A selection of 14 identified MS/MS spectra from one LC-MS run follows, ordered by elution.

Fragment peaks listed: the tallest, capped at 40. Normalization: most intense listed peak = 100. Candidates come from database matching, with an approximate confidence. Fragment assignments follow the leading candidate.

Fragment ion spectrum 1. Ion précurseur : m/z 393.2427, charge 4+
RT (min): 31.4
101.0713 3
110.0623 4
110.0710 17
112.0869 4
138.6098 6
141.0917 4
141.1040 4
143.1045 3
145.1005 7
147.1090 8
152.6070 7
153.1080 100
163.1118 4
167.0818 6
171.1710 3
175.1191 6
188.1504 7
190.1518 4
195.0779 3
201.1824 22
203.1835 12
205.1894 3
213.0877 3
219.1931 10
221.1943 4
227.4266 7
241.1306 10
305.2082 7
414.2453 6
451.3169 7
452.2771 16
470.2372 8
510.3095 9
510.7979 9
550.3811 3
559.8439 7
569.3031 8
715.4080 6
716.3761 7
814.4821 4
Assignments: 452.2771 is b1+; 510.3095 is y6++; 510.7979 is b6++; 451.3169 is y1+; 559.8439 is y7++; 112.0869 is imm R-NH3; 550.3811 is y2+
Match: (itraq8)-FVTRPDVK(itraq8)
Match confidence: 90%
Mods: an iTRAQ 8-plex tag on the N-terminus and an iTRAQ 8-plex tag on K8
Share of listed intensity explained: 15%
Measured neutral mass: 1568.942 Da
Residues the ladder does not order: T3-D6

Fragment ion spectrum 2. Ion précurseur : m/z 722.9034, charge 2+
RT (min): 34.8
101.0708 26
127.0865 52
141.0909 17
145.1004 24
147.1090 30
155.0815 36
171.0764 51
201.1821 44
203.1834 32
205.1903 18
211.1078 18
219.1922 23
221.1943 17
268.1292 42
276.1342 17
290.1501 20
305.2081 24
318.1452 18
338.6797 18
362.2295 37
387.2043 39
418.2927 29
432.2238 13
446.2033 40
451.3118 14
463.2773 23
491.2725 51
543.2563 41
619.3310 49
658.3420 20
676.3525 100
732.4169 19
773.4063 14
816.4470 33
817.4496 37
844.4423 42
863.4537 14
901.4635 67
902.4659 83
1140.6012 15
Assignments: 418.2927 is b1+; 101.0708 is imm Q; 732.4169 is b4+; 863.4537 is b5+; 451.3118 is y1+
Match: (itraq8)-LQGEMMK(itraq8)
Match confidence: 90%
Mods: an iTRAQ 8-plex tag on the N-terminus and an iTRAQ 8-plex tag on K7
Share of listed intensity explained: 8%
Measured neutral mass: 1443.792 Da
Residues the ladder does not order: Q2-E4

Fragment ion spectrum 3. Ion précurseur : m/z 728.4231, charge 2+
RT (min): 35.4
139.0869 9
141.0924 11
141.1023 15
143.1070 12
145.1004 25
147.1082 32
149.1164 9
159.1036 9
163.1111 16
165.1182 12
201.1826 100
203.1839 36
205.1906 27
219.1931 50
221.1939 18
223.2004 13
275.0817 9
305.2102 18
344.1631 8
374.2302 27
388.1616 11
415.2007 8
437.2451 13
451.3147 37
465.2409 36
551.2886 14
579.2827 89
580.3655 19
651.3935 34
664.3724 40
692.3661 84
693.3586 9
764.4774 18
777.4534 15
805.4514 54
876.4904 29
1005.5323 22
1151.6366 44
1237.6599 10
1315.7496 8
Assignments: 579.2827 is b2+; 692.3661 is b3+; 805.4514 is b4+; 664.3724 is a3+; 451.3147 is y1+; 465.2409 is b1+; 651.3935 is y3+; 876.4904 is b5+; 374.2302 is y4-NH3++; 1005.5323 is b6+; 764.4774 is y4+; 305.2102 is intact tag; 777.4534 is a4+; 551.2886 is a2+; 437.2451 is a1+
Match: (itraq8)-C(cam)NLLAEK(itraq8)
Match confidence: 99%
Mods: an iTRAQ 8-plex tag on the N-terminus, carbamidomethylation on C1 and an iTRAQ 8-plex tag on K7
Share of listed intensity explained: 50%
Measured neutral mass: 1454.832 Da
Residues the ladder does not order: none

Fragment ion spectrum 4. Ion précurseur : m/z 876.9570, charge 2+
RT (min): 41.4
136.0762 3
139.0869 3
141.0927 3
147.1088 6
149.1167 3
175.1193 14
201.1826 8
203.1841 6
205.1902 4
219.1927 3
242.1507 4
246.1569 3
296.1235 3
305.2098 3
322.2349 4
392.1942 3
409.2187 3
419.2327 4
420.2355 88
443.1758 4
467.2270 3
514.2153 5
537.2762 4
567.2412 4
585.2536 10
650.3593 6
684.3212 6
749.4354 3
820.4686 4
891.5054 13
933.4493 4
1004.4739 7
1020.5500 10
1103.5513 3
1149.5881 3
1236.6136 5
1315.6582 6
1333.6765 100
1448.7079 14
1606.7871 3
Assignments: 1333.6765 is y12+; 420.2355 is b1+; 175.1193 is y1+; 891.5054 is y8+; 1020.5500 is y9+; 585.2536 is PSEEAA internal; 1004.4739 is b7+; 1315.6582 is y12-H2O+; 650.3593 is y5+; 1236.6136 is y11+; 514.2153 is PSEEA internal; 820.4686 is y7+; 443.1758 is PSEE internal; 242.1507 is LQ internal; 933.4493 is b6+; 537.2762 is y4+; 1149.5881 is y10+; 392.1942 is y3-NH3+; 409.2187 is y3+; 749.4354 is y6+; 1103.5513 is b8+; 136.0762 is imm Y; 246.1569 is y2+; 305.2098 is intact tag
Match: (itraq8)-DPSEEAAVLQYAR
Match confidence: 99%
Mods: an iTRAQ 8-plex tag on the N-terminus
Share of listed intensity explained: 80%
Measured neutral mass: 1751.899 Da
Residues the ladder does not order: none

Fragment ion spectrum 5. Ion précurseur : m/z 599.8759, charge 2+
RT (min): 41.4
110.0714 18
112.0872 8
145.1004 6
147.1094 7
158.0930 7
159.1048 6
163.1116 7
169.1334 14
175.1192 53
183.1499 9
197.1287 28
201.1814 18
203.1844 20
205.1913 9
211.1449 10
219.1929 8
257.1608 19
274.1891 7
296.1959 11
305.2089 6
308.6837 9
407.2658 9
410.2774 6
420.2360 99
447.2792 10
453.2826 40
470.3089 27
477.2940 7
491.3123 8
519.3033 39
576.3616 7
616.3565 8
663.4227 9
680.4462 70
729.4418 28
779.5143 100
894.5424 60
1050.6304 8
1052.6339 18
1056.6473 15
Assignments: 779.5143 is y7+; 420.2360 is b1+; 680.4462 is y6+; 175.1192 is y1+; 453.2826 is y4-NH3+; 519.3033 is b2+; 729.4418 is b4+; 197.1287 is VP internal; 470.3089 is y4+; 257.1608 is y2-NH3+; 169.1334 is VP-CO internal; 296.1959 is PVV internal; 211.1449 is PL internal; 407.2658 is VPLP internal; 663.4227 is y6-NH3+; 183.1499 is PL-CO internal; 112.0872 is imm R-NH3; 491.3123 is a2+; 616.3565 is b3+; 274.1891 is y2+; 158.0930 is y1-NH3+
Match: (itraq8)-DVPLPVVR
Match confidence: 99%
Mods: an iTRAQ 8-plex tag on the N-terminus
Share of listed intensity explained: 71%
Measured neutral mass: 1197.737 Da
Residues the ladder does not order: P5-V6

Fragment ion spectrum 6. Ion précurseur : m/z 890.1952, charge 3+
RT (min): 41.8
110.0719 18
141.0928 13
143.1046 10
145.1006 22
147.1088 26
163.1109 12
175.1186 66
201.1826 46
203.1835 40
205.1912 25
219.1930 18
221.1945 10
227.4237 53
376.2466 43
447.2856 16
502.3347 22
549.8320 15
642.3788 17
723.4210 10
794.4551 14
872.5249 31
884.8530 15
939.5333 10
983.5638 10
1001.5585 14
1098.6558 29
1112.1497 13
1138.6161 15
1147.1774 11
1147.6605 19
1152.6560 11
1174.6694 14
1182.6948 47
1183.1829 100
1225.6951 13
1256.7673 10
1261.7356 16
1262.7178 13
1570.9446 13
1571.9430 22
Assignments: 175.1186 is y1+; 1182.6948 is b17-NH3++; 376.2466 is b1+; 872.5249 is y8+; 1098.6558 is b8+; 502.3347 is y4+; 1571.9430 is y11+ isotope; 110.0719 is imm H; 447.2856 is b2+; 1138.6161 is y10+; 549.8320 is b8++; 1001.5585 is y9+; 1570.9446 is y11+; 1147.1774 is y18++; 983.5638 is y9-H2O+; 939.5333 is y14-H2O++
Match: (itraq8)-AALGRPLDK(itraq8)HEGALETLLR
Match confidence: 90%
Mods: an iTRAQ 8-plex tag on the N-terminus and an iTRAQ 8-plex tag on K9
Share of listed intensity explained: 41%
Measured neutral mass: 2667.564 Da
Residues the ladder does not order: L3-D8, G12-E15, T16-L18

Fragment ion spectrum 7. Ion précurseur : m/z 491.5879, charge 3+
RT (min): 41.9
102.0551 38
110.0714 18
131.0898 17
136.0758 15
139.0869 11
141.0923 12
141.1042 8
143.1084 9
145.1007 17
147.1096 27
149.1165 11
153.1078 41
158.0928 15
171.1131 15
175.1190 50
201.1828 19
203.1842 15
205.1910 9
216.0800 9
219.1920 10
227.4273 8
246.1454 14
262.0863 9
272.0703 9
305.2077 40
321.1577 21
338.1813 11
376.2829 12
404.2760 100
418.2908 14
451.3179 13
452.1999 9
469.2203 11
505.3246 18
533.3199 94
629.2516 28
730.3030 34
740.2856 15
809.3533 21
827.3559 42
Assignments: 404.2760 is b1+; 533.3199 is b2+; 175.1190 is y1+; 827.3559 is y6+; 102.0551 is imm E; 730.3030 is y5+; 629.2516 is y4+; 321.1577 is y2-NH3+; 809.3533 is y6-H2O+; 505.3246 is a2+; 158.0928 is y1-NH3+; 136.0758 is imm Y; 376.2829 is a1+; 469.2203 is y3+; 338.1813 is y2+; 262.0863 is TC(cam) internal; 452.1999 is y3-NH3+
Match: (itraq8)-VELPTC(cam)MYR
Match confidence: 99%
Mods: an iTRAQ 8-plex tag on the N-terminus and carbamidomethylation on C6
Share of listed intensity explained: 59%
Measured neutral mass: 1471.742 Da
Residues the ladder does not order: none

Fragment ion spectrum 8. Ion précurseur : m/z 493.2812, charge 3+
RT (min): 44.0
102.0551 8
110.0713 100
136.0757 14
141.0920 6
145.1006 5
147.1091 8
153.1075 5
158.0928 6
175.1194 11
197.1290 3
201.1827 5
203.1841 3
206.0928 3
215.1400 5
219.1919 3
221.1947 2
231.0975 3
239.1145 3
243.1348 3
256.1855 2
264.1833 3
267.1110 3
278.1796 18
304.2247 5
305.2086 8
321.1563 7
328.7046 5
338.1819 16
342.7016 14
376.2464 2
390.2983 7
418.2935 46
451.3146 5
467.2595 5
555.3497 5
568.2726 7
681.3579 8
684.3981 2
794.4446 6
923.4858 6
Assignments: 110.0713 is imm H; 418.2935 is b1+; 278.1796 is b2++; 338.1819 is y2+; 342.7016 is b3++; 136.0757 is imm Y; 175.1194 is y1+; 102.0551 is imm E; 681.3579 is y5+; 568.2726 is y4+; 321.1563 is y2-NH3+; 390.2983 is a1+; 794.4446 is y6+; 923.4858 is y7+; 158.0928 is y1-NH3+; 215.1400 is LT internal; 555.3497 is b2+; 243.1348 is EL internal; 231.0975 is TE internal; 267.1110 is HE internal; 197.1290 is LT-H2O internal; 239.1145 is HE-CO internal; 684.3981 is b3+
Match: (itraq8)-LHELLTEYR
Match confidence: 99%
Mods: an iTRAQ 8-plex tag on the N-terminus
Share of listed intensity explained: 80%
Measured neutral mass: 1476.822 Da
Residues the ladder does not order: T6-E7

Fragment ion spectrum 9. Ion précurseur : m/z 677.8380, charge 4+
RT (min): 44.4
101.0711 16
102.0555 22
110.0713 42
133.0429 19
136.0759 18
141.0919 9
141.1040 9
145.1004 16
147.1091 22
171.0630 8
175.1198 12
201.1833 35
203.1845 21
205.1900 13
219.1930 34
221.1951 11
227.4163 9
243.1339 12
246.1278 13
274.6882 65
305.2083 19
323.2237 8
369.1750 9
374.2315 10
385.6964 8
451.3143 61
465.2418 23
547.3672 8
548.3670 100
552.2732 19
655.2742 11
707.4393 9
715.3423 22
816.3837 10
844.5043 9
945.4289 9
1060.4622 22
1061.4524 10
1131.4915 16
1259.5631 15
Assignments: 548.3670 is y2+; 274.6882 is y2++; 451.3143 is y1+; 465.2418 is b1+; 102.0555 is imm E; 1060.4622 is b6+; 715.3423 is b3+; 552.2732 is b2+; 133.0429 is imm C(cam); 136.0759 is imm Y; 1131.4915 is b7+; 101.0711 is imm Q; 1259.5631 is b8+; 243.1339 is IE internal; 816.3837 is b4+; 945.4289 is b5+
Match: (itraq8)-C(cam)SYTEDAQC(cam)IDGTIEIPK(itraq8)
Match confidence: 99%
Mods: an iTRAQ 8-plex tag on the N-terminus, carbamidomethylation on C1, carbamidomethylation on C9 and an iTRAQ 8-plex tag on K18
Share of listed intensity explained: 56%
Measured neutral mass: 2707.323 Da
Residues the ladder does not order: C9-I16

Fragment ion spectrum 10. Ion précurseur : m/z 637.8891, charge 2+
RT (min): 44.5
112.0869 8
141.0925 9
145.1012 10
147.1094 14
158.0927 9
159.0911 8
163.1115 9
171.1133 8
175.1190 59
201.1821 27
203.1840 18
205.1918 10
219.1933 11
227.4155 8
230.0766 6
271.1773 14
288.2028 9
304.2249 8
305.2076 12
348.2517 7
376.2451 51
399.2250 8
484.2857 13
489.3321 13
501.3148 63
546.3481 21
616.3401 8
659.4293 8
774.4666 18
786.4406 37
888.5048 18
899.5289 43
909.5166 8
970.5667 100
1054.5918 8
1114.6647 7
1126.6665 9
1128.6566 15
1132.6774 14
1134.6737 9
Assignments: 970.5667 is b7-NH3+; 501.3148 is y4+; 175.1190 is y1+; 376.2451 is b1+; 899.5289 is y8+; 786.4406 is y7+; 546.3481 is b3+; 888.5048 is b6+; 774.4666 is b5+; 271.1773 is y2-NH3+; 484.2857 is y4-NH3+; 489.3321 is b2+; 158.0927 is y1-NH3+; 288.2028 is y2+; 616.3401 is y5+; 659.4293 is b4+; 112.0869 is imm R-NH3; 399.2250 is LGID internal; 171.1133 is LG internal; 348.2517 is a1+; 230.0766 is DN internal
Match: (itraq8)-ALGIDNVLR
Match confidence: 99%
Mods: an iTRAQ 8-plex tag on the N-terminus
Share of listed intensity explained: 71%
Measured neutral mass: 1273.764 Da
Residues the ladder does not order: none

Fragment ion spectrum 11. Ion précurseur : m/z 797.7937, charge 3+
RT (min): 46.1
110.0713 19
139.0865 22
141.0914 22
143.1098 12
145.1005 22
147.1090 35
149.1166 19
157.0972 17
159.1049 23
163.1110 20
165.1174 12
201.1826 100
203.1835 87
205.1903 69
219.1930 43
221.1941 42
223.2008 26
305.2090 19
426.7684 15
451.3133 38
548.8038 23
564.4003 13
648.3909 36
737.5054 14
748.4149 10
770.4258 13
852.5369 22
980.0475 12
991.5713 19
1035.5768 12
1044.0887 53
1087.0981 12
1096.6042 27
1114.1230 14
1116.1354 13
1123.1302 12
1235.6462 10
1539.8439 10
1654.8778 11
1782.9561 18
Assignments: 451.3133 is y1+; 648.3909 is y7++; 1096.6042 is b4+; 548.8038 is b4++; 852.5369 is b2+; 305.2090 is intact tag; 426.7684 is b2++; 737.5054 is b1+; 770.4258 is y9++; 564.4003 is y2+; 1654.8778 is y10+; 1539.8439 is y9+; 748.4149 is b7-NH3++
Match: (itraq8)-K(itraq8)DEDLFREWLK(itraq8)
Match confidence: 99%
Mods: an iTRAQ 8-plex tag on the N-terminus, an iTRAQ 8-plex tag on K1 and an iTRAQ 8-plex tag on K11
Share of listed intensity explained: 25%
Measured neutral mass: 2390.359 Da
Residues the ladder does not order: E3-D4, L5-W9

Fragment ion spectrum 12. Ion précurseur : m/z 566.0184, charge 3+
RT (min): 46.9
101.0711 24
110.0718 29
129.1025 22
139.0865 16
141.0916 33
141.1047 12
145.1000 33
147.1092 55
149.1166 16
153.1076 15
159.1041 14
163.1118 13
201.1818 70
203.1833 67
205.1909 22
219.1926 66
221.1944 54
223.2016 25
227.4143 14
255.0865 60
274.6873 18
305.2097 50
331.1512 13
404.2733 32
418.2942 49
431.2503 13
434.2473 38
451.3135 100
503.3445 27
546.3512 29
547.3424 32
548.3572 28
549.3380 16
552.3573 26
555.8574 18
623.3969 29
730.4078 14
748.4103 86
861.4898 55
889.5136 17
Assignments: 451.3135 is y1+; 748.4103 is b4+; 861.4898 is b5+; 305.2097 is intact tag; 434.2473 is b1+; 547.3424 is b2+; 623.3969 is y3+; 552.3573 is y2+; 730.4078 is b4-H2O+
Match: (itraq8)-EISNLLVATK(itraq8)
Match confidence: 99%
Mods: an iTRAQ 8-plex tag on the N-terminus and an iTRAQ 8-plex tag on K10
Share of listed intensity explained: 32%
Measured neutral mass: 1695.033 Da
Residues the ladder does not order: S3-N4, L6-V7

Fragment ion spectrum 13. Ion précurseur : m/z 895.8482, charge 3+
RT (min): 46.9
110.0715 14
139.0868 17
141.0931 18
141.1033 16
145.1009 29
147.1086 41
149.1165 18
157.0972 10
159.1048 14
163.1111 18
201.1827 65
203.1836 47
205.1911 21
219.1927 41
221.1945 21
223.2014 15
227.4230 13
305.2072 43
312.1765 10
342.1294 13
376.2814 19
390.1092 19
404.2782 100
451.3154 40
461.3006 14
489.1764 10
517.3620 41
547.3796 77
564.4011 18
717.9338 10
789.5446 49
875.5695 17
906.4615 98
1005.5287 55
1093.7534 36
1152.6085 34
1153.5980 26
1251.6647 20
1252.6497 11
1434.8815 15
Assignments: 404.2782 is b1+; 906.4615 is b6+; 547.3796 is y4++; 1005.5287 is b7+; 517.3620 is b2+; 451.3154 is y1+; 1093.7534 is y4+; 1152.6085 is b8+; 1251.6647 is b9+; 390.1092 is C(cam)GGD internal; 376.2814 is a1+; 564.4011 is y2+; 1434.8815 is y7+; 342.1294 is PED internal; 717.9338 is y7++
Match: (itraq8)-VLC(cam)GGDVFVPEDPK(itraq8)LK(itraq8)
Match confidence: 99%
Mods: an iTRAQ 8-plex tag on the N-terminus, carbamidomethylation on C3, an iTRAQ 8-plex tag on K14 and an iTRAQ 8-plex tag on K16
Share of listed intensity explained: 50%
Measured neutral mass: 2684.523 Da
Residues the ladder does not order: C3-D6, P10-D12, P13-K14

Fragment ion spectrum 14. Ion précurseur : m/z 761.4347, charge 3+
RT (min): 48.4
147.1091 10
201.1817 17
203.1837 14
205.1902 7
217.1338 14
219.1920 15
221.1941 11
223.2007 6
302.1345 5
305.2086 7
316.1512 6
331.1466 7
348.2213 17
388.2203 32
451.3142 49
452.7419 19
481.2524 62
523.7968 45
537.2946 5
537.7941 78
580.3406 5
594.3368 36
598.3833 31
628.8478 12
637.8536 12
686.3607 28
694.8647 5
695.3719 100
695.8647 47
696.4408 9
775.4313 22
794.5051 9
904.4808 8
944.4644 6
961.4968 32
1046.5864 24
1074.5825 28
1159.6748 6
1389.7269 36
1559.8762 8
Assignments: 695.3719 is b10++; 537.7941 is b7++; 481.2524 is b6++; 451.3142 is y1+; 1389.7269 is b10+; 594.3368 is b8++; 388.2203 is b4++; 961.4968 is b6+; 598.3833 is y2+; 1074.5825 is b7+; 686.3607 is b10-H2O++; 1046.5864 is a7+; 775.4313 is b4+; 452.7419 is b5++; 348.2213 is y3++; 637.8536 is b9++; 628.8478 is b9-H2O++; 794.5051 is y4+; 904.4808 is b5+; 944.4644 is b6-NH3+; 316.1512 is LSD internal; 302.1345 is SDV internal
Match: (itraq8)-RAQDEGLLSDVVPFK(itraq8)
Match confidence: 99%
Mods: an iTRAQ 8-plex tag on the N-terminus and an iTRAQ 8-plex tag on K15
Share of listed intensity explained: 73%
Measured neutral mass: 2281.282 Da
Residues the ladder does not order: R1-D4

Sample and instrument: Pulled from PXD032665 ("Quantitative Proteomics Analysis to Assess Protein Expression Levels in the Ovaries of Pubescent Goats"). Sampled organism(s): Capra hircus. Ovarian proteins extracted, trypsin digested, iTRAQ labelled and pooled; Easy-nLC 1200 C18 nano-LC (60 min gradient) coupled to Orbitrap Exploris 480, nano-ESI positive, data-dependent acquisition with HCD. Proteins were subjected to digestion with trypsin.